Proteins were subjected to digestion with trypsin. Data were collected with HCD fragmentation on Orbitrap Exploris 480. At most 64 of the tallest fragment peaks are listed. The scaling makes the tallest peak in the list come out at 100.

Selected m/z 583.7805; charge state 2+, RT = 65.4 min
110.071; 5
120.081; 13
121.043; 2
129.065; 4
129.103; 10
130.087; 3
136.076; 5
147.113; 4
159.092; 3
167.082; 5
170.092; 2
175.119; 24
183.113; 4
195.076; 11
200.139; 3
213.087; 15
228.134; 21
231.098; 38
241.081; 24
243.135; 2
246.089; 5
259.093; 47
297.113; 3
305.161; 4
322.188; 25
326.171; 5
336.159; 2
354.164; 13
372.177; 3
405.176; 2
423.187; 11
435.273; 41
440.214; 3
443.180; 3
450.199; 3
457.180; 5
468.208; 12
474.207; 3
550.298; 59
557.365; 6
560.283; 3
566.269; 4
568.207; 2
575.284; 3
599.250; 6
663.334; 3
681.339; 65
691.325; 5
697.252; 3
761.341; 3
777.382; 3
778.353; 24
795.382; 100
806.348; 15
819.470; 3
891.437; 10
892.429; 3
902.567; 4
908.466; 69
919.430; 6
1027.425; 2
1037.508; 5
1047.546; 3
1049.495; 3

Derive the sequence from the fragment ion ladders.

The precursor m/z of 583.7805 at charge 2+ translates to a neutral mass of 1165.546 Da.

The y-ion series, read from the C-terminus, with a start of 19.018 (water plus a proton):
y1 175.119: +156.101 = R
y2 322.188: +147.069 = F
y3 435.273: +113.085 = L/I
y4 550.298: +115.025 = D
y5 681.339: +131.041 = M
y6 795.382: +114.043 = N
y7 908.466: +113.084 = L/I
y8 1037.508: +129.042 = E
What remains between the final y ion and the whole peptide (MH+)? 129.05 = E

From the N-terminus, the b series, with one proton (1.007) as its origin:
b2 259.093: +258.086 = a mass that would fit E + E
b3 372.177: +113.084 = L/I

The peptide in the match is EELNMDLFR, at 1165.544 Da by calculation. The mass differences alone cannot distinguish L from I.

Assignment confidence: 0.99
Assignments: [(120.08, "Imm-F"), (175.12, "y1"), (200.14, "internal LN-28"), (228.13, "internal LN"), (231.10, "a2"), (241.08, "b2-18"), (243.14, "internal EL"), (246.09, "internal NM"), (259.09, "b2"), (305.16, "y2-17"), (322.19, "y2"), (354.16, "b3-18"), (372.18, "b3"), (435.27, "y3"), (468.21, "b4-18"), (550.30, "y4"), (599.25, "b5-18"), (663.33, "y5-18"), (681.34, "y5"), (778.35, "y6-17"), (795.38, "y6"), (891.44, "y7-17"), (908.47, "y7"), (1037.51, "y8")]